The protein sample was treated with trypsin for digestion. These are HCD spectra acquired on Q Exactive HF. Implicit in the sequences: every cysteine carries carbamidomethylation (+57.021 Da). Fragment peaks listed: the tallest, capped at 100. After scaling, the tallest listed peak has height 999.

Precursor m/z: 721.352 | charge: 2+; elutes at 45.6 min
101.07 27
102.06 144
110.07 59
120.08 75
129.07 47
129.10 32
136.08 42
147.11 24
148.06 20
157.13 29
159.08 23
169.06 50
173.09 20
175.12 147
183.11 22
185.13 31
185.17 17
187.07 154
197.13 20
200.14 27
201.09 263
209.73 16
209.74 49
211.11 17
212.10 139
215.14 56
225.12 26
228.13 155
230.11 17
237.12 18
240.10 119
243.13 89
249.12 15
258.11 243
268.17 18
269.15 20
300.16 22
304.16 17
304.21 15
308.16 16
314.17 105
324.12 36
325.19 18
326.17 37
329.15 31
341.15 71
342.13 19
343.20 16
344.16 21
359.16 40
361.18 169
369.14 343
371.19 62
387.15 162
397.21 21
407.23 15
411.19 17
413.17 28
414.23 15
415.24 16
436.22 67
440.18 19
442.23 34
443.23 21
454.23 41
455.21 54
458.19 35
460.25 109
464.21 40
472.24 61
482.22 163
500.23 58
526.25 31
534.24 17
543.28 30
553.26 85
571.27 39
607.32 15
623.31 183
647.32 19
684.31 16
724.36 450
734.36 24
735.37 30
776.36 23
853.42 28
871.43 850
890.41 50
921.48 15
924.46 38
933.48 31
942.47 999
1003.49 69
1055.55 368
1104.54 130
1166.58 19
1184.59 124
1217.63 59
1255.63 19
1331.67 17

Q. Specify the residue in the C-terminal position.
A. Arginine (R)

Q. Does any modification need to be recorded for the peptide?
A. No reportable modification.

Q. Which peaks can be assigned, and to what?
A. y1 +R = 175.12, y2 +E = 304.16, y3 +G = 361.18, y4 +V = 460.25, y5 +Y = 623.31, y6 +T = 724.36, y7 +F = 871.43, y7++ = 436.22, y8 +A = 942.47, y9 +L = 1055.55, y10 +E = 1184.59, y11 +A = 1255.63, b2 +EG = 187.07, b3 +A = 258.11, b4 +E = 387.15, b5 +L = 500.23, b6 +A = 571.27, y3-NH3 = 344.16, y4-NH3 = 443.23, y7-H2O = 853.42, y8-H2O = 924.46, y10-H2O = 1166.58, b2-H2O = 169.06, b3-H2O = 240.10, b4-H2O = 369.14, b5-H2O = 482.22, b6-H2O = 553.26, a1 = 102.06, a2 = 159.08, a3 = 230.11, a4 = 359.16, a5 = 472.24, a6 = 543.28, internal GA-CO = 101.07, internal GA = 129.07, internal LA-CO = 157.13, internal AE-CO = 173.09, internal LA = 185.13, internal AE = 201.09, internal EL-CO = 215.14, internal EL-H2O = 225.12, internal EL = 243.13, internal FT = 249.12, internal AEL = 314.17, internal GAEL = 371.19, F immonium = 120.08, Y immonium = 136.08

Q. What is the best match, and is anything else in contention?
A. EGAELAFTYVGER
Est. probability: 99%

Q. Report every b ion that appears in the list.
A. b2, b3, b4, b5 and b6.